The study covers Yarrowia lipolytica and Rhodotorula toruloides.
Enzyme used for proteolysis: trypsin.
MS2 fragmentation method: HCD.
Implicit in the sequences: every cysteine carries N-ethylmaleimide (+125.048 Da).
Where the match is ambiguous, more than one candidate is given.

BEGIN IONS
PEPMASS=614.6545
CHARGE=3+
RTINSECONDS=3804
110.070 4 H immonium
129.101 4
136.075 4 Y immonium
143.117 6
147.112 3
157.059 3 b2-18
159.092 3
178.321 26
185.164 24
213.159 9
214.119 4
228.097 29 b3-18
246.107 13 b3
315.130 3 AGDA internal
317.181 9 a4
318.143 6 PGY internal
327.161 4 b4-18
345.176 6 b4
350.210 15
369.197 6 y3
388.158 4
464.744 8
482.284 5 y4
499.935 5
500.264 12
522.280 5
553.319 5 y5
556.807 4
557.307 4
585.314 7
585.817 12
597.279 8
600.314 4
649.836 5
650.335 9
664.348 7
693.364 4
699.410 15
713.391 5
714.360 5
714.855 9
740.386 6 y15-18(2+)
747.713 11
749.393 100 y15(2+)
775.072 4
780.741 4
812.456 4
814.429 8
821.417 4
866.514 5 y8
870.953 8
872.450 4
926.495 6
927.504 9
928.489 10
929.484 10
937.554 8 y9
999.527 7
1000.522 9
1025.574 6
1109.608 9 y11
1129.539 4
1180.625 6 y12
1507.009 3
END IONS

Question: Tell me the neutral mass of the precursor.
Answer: Taking the proton mass 1.00728 off the m/z and then multiplying by 3 gives 1840.942 Da.

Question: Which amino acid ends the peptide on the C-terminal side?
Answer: Arginine (R)

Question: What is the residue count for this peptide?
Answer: Residues: 19.

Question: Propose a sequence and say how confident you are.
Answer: SSAVPGYAGDASILALGHR
P(correct): 99%
Alternatives: nothing close

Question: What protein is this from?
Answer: Transcription factor IIIC 90kDa subunit N-terminal domain-containing protein (AAT19DRAFT_8812, A0A2T0AIC3, Rhodotorula toruloides), residues 223 to 241 (shared; other genes: 1).

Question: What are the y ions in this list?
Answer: y3, y4, y5, y8, y9, y11, y12 and y15.

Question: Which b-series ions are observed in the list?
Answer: b3 and b4.